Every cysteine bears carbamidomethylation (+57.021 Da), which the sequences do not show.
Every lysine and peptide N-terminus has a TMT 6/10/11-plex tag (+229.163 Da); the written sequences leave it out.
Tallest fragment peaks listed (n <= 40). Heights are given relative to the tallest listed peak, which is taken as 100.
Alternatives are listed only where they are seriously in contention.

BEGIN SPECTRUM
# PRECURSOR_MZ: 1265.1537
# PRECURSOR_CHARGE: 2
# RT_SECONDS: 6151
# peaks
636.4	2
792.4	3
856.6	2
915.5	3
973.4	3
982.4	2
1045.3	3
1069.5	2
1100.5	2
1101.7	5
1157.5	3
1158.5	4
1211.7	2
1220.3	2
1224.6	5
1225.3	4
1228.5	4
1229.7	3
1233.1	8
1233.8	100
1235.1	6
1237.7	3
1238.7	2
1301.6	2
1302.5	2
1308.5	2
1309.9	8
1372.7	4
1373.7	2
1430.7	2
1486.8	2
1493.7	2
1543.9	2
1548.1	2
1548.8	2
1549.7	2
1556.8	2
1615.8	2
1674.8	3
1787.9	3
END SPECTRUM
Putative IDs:
- VPSTETEALASNLMGM[Oxidation]FEK (75%)
- VPSTETEALASNLM[Oxidation]GMFEK (15%)
The site of the modification is ambiguous.
Precursor neutral mass: 2528.293 Da
Peak labels for the leading candidate: y5 (856.6) | y7 (1100.5) | y9 (1301.6) | y10 (1372.7) | y12 (1556.8) | b7 (973.4) | b9 (1157.5) | b10 (1228.5) | b10 isotope (1229.7) | y10 isotope (1373.7)

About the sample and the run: The sample was taken from Homo sapiens. Recorded for this sample: material: bronchoalveolar lavage fluid supernatant; mixed groups: active TB pretreatment and end of treatment in one TMT set; extract: albumin and IgG depleted, C18 StageTip fractionated peptides; fraction: fraction 7. The digest was prepared with trypsin. Fragmentation by CID; spectra measured on Orbitrap Fusion Lumos. Fragment tolerance: 0.5 m/z.